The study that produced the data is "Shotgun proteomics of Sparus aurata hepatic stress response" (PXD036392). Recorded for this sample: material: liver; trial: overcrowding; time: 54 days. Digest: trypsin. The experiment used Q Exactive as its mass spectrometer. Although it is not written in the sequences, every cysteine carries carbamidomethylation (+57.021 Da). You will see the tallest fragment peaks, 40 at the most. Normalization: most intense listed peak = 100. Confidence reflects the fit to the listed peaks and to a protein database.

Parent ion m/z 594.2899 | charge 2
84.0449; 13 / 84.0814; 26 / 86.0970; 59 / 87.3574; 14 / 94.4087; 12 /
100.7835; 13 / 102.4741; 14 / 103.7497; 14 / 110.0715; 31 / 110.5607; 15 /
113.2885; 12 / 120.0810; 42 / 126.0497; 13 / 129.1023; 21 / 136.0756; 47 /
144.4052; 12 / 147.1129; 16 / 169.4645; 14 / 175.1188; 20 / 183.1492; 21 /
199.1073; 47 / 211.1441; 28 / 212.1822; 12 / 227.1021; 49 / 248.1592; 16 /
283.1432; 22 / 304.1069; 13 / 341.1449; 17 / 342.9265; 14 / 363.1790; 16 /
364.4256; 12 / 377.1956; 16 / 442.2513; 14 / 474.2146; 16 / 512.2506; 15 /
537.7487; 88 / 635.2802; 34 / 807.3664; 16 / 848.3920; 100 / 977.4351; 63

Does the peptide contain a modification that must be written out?
Negative.

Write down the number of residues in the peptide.
A total of 11 residues.

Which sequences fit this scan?
IPEGGVEEMAR, 99%

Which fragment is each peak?
84.0449 -> imm E-H2O | 86.0970 -> imm L/I | 175.1188 -> y1 | 183.1492 -> a2 | 199.1073 -> int(PE-CO) | 211.1441 -> b2 | 227.1021 -> int(PE) | 341.1449 -> int(PEGG) | 377.1956 -> y3 | 537.7487 -> y10 2+ | 635.2802 -> y5 | 848.3920 -> y8 | 977.4351 -> y9

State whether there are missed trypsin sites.
None were missed.

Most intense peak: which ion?
That peak, m/z 848.3920, is y8: the last 8 residues (GGVEEMAR), charge 1+.